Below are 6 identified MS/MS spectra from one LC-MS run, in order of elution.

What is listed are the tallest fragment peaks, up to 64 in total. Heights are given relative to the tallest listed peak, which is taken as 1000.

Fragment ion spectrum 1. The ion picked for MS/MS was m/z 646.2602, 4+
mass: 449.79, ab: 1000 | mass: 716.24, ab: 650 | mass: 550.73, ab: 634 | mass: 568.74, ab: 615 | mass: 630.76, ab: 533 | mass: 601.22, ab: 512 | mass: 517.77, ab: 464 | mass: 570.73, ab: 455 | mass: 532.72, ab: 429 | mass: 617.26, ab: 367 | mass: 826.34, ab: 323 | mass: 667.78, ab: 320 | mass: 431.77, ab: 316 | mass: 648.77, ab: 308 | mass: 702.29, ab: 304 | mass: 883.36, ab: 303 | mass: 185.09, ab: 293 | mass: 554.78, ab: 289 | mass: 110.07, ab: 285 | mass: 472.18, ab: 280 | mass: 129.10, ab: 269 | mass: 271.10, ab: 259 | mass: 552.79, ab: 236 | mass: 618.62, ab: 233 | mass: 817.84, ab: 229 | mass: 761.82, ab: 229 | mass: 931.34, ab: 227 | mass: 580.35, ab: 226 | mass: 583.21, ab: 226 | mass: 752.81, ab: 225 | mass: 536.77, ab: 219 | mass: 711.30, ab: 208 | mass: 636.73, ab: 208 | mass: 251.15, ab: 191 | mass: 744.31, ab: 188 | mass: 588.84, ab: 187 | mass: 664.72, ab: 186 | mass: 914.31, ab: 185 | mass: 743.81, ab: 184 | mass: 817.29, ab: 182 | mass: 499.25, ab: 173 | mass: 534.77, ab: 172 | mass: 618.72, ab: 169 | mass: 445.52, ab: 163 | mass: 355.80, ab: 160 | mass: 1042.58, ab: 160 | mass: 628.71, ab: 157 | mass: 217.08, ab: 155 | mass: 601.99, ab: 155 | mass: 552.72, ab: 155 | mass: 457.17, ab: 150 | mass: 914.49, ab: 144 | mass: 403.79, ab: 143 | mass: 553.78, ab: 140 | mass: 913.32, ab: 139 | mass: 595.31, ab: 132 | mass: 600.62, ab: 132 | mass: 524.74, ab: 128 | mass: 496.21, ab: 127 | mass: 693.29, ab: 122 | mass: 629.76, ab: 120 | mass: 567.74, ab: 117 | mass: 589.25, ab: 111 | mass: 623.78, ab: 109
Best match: [Acetyl]-AAAKDTHEDHDTSTENTDESNHD, probability 0.99
Peaks accounted for:
271.10 → y2 +HD
472.18 → y4 +SN
601.22 → y5 +E
716.24 → y6 +D
817.29 → y7 +T
931.34 → y8 +N
185.09 → b2 +[Acetyl]-AA
499.25 → b5 +AKD
617.26 → b11 2+
667.78 → b12 2+ +T
445.52 → b12 3+
711.30 → b13 2+ +S
761.82 → b14 2+ +T
826.34 → b15 2+ +E
883.36 → b16 2+ +N
589.25 → b16 3+
583.21 → y5-H2O
913.32 → y8-H2O
914.31 → y8-NH3
457.17 → y8-H2O 2+
702.29 → b13-H2O 2+
752.81 → b14-H2O 2+
217.08 → int DT
110.07 → imm. H

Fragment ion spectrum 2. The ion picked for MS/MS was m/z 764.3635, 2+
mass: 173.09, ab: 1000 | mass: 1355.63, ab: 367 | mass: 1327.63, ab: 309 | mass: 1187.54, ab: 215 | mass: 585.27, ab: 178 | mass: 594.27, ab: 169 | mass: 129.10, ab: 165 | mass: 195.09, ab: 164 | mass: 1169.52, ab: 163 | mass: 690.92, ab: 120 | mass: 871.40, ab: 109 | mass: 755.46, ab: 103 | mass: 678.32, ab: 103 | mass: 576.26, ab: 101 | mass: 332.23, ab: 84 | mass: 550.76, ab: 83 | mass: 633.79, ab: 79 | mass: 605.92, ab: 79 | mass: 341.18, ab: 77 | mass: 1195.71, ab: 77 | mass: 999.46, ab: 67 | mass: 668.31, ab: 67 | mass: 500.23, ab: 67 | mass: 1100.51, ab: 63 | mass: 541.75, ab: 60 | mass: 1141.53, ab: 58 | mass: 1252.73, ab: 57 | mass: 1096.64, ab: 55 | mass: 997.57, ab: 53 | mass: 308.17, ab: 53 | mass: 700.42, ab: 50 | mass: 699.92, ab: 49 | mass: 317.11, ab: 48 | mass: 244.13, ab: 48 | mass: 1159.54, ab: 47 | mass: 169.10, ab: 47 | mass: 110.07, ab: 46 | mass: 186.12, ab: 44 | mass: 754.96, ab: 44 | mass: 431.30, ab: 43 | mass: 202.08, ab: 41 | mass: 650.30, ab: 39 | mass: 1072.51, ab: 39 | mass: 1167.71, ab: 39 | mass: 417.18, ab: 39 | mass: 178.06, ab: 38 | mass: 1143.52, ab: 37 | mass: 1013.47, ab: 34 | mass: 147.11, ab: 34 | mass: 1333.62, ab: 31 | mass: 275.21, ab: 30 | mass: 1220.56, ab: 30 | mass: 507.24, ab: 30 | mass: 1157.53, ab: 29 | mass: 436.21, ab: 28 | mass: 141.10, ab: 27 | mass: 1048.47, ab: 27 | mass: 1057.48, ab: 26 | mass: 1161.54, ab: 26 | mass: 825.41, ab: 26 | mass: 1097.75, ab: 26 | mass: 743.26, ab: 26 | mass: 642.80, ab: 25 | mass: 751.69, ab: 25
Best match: GHLYREDQTSPAPG, probability 0.99
Peaks accounted for:
173.09 → y2 +PG
244.13 → y3 +A
341.18 → y4 +P
1057.48 → y10
1220.56 → y11 +Y
1333.62 → y12 +L
195.09 → b2 +GH
308.17 → b3 +L
871.40 → b7
436.21 → b7 2+
999.46 → b8 +Q
500.23 → b8 2+
1100.51 → b9 +T
550.76 → b9 2+
1187.54 → b10 +S
594.27 → b10 2+
642.80 → b11 2+ +P
1355.63 → b12 +A
678.32 → b12 2+
541.75 → b9-H2O 2+
1169.52 → b10-H2O
585.27 → b10-H2O 2+
633.79 → b11-H2O 2+
1072.51 → a9
1159.54 → a10
1327.63 → a12
141.10 → int PA-CO
169.10 → int PA
110.07 → imm. H

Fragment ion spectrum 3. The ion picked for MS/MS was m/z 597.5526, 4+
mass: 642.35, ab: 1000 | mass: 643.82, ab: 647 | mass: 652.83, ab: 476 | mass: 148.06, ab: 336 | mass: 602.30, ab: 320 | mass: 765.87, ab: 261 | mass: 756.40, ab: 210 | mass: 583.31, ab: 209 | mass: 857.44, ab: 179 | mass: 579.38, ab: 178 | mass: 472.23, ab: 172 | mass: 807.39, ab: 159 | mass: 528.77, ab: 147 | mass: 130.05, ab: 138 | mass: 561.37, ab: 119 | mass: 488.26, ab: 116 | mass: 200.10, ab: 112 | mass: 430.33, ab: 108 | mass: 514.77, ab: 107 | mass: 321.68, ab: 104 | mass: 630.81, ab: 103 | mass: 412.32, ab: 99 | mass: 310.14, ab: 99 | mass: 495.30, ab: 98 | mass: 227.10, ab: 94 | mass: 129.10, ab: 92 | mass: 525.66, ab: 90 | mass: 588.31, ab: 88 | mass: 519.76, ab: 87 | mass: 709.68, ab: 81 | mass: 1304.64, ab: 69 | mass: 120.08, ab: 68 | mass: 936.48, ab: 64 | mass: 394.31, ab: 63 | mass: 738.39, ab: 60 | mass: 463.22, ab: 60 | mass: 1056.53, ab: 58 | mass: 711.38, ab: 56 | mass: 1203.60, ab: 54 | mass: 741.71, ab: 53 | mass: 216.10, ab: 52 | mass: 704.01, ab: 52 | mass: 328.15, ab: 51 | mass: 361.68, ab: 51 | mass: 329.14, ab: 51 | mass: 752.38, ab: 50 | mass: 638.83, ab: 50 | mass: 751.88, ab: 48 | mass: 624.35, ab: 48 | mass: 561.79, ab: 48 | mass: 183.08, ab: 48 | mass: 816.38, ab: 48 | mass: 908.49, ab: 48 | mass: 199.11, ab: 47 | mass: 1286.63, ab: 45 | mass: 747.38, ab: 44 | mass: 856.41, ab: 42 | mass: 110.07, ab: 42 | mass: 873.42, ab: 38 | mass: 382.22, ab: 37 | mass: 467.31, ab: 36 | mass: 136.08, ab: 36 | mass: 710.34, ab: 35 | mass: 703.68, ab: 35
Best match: AQEPHRHSIFTPETNPRAGLE, probability 0.99
Peaks accounted for:
148.06 → y1 +E
642.35 → y6
321.68 → y6 2+
756.40 → y7 +N
857.44 → y8 +T
200.10 → b2 +AQ
329.14 → b3 +E
856.41 → b7
472.23 → b8 2+ +S
1056.53 → b9 +I
528.77 → b9 2+
1203.60 → b10 +F
602.30 → b10 2+
1304.64 → b11 +T
652.83 → b11 2+
765.87 → b13 2+ +PE
873.42 → b15 2+ +TN
709.68 → b19 3+
747.38 → b20 3+ +L
130.05 → y1-H2O
624.35 → y6-H2O
738.39 → y7-H2O
183.08 → b2-NH3
463.22 → b8-H2O 2+
519.76 → b9-H2O 2+
1286.63 → b11-H2O
643.82 → b11-H2O 2+
807.39 → b14-H2O 2+
199.11 → int TP
216.10 → int TN
227.10 → int EP
310.14 → int TPE-H2O
328.15 → int TPE
382.22 → int PRAG
495.30 → int PRAGL
110.07 → imm. H
120.08 → imm. F

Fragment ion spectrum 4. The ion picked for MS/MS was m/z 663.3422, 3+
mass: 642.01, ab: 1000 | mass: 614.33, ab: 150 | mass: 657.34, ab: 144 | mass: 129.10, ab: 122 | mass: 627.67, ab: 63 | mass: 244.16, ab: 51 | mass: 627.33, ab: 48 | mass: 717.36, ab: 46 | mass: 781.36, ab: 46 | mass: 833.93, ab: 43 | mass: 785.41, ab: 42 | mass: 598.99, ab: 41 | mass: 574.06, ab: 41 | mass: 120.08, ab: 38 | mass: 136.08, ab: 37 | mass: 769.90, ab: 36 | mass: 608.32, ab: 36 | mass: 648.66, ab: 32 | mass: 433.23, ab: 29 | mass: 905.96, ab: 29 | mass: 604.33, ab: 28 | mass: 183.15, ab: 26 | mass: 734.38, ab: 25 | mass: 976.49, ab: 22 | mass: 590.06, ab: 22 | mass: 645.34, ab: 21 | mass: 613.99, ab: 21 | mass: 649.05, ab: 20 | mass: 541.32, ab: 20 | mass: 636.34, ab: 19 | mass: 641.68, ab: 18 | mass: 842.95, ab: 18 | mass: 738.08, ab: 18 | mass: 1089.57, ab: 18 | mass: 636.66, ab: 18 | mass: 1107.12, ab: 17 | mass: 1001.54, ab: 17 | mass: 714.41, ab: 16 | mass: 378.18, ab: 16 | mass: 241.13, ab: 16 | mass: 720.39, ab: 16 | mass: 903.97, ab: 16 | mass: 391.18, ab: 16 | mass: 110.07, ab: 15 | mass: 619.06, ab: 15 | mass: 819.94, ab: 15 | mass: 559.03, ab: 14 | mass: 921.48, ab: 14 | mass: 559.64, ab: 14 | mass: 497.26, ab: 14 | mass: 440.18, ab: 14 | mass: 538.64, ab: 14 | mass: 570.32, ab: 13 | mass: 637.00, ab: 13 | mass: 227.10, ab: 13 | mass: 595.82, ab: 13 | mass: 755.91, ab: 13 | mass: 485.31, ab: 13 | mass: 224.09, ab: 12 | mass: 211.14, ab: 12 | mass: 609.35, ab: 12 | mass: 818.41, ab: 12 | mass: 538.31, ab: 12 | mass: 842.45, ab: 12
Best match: [Gln->pyro-Glu]-QAEQLRRQLTPYAQRM[Oxidation], probability 0.90
Peaks accounted for:
781.36 → y6
391.18 → y6 2+
559.64 → y13 3+
440.18 → b4
433.23 → b7 2+ +LRR
497.26 → b8 2+ +Q
604.33 → b10 2+ +LT
734.38 → b12 2+ +PY
769.90 → b13 2+ +A
833.93 → b14 2+ +Q
717.36 → y6-CH4SO
818.41 → y7-CH4SO
976.49 → b8-NH3
1089.57 → b9-NH3
595.82 → b10-NH3 2+
642.01 → prec-CH4SO 3+
657.34 → prec-H2O 3+
136.08 → imm. Y

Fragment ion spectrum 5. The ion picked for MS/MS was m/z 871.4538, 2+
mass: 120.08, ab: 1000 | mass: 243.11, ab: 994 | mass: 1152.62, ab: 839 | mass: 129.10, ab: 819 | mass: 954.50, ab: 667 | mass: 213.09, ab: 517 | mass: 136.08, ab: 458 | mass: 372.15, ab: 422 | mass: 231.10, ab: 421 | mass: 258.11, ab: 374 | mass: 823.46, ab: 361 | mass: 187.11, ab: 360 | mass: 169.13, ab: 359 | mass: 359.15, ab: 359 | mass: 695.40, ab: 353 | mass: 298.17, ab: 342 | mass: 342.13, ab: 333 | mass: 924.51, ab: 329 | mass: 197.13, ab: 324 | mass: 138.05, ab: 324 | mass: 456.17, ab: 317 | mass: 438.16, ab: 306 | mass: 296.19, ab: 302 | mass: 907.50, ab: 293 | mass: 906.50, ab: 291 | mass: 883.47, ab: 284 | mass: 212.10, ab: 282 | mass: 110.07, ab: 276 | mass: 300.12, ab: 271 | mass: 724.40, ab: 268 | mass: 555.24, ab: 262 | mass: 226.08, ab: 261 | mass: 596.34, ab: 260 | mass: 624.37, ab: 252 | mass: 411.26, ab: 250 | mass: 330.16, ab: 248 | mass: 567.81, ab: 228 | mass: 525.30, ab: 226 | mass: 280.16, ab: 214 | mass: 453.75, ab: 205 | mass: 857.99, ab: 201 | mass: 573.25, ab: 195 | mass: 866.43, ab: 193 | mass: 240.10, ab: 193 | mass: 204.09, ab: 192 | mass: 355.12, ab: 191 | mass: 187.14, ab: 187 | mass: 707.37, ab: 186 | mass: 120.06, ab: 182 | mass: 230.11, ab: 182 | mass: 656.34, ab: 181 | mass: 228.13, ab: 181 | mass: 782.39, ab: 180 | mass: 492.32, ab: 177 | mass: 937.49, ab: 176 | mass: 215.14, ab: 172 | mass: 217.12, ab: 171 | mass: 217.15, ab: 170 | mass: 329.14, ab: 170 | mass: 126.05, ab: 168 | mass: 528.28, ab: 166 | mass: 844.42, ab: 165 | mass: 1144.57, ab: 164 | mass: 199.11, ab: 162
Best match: VPVTLNAQTIDVNQET, probability 0.99
Peaks accounted for:
120.06 → y1 +T
197.13 → b2 +VP
296.19 → b3 +V
624.37 → b6 +TLN
695.40 → b7 +A
823.46 → b8 +Q
924.51 → b9 +T
1152.62 → b11 +ID
231.10 → y2-H2O
359.15 → y3-H2O
573.25 → y5-NH3
492.32 → b5-H2O
906.50 → b9-H2O
169.13 → a2
280.16 → int PVT-H2O
298.17 → int PVT
329.14 → int DVN
330.16 → int TID
372.15 → int NQE
411.26 → int PVTL
525.30 → int PVTLN
596.34 → int PVTLNA
907.50 → b9-H2O M+1

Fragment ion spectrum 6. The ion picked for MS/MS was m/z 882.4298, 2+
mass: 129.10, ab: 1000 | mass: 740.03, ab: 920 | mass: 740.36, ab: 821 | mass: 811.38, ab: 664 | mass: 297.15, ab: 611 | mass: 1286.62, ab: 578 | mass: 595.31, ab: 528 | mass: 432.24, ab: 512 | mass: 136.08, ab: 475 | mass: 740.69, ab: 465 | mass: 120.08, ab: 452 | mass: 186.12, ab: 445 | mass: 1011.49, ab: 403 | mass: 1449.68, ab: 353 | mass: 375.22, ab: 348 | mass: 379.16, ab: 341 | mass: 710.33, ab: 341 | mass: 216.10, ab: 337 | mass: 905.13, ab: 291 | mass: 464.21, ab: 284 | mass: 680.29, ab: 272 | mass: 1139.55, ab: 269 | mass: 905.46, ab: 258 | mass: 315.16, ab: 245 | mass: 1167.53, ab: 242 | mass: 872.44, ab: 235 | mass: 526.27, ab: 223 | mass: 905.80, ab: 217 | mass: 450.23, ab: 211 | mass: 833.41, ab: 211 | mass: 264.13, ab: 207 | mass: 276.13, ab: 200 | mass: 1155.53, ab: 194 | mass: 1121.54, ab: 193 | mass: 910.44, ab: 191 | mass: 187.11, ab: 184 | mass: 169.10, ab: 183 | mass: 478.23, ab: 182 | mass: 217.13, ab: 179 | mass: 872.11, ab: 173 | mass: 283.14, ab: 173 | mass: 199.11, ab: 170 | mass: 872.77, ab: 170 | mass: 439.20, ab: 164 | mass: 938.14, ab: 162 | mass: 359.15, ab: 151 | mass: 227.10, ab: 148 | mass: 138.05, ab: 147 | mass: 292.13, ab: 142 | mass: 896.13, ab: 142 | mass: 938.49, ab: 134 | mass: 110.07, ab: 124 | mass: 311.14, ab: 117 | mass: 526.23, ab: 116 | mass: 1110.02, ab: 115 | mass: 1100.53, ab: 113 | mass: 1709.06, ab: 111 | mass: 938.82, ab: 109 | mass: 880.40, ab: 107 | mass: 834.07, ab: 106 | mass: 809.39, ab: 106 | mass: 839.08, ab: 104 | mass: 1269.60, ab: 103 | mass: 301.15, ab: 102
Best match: VSQYFQTVTDYGKDL, probability 0.99
Peaks accounted for:
375.22 → y3 +KDL
432.24 → y4 +G
595.31 → y5 +Y
710.33 → y6 +D
811.38 → y7 +T
910.44 → y8 +V
1011.49 → y9 +T
1139.55 → y10 +Q
1286.62 → y11 +F
1449.68 → y12 +Y
187.11 → b2 +VS
315.16 → b3 +Q
478.23 → b4 +Y
1121.54 → y10-H2O
1269.60 → y11-NH3
169.10 → b2-H2O
297.15 → b3-H2O
450.23 → a4
301.15 → int GKD
379.16 → int SQY
439.20 → int QYF
464.21 → int DYGK
526.23 → int SQYF
120.08 → imm. F
136.08 → imm. Y

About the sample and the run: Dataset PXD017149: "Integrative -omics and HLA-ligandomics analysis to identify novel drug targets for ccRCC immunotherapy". The sample is from Homo sapiens. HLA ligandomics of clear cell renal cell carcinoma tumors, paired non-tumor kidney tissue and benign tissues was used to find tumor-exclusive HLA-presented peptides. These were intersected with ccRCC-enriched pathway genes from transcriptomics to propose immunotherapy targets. The sample: material: tumor tissue; clinical group: clear cell renal cell carcinoma; extract: HLA class II peptides (Tü39 and L243 immunoprecipitation). Enzyme field: none; sample not digested. Recorded with HCD fragmentation (instrument: LTQ Orbitrap).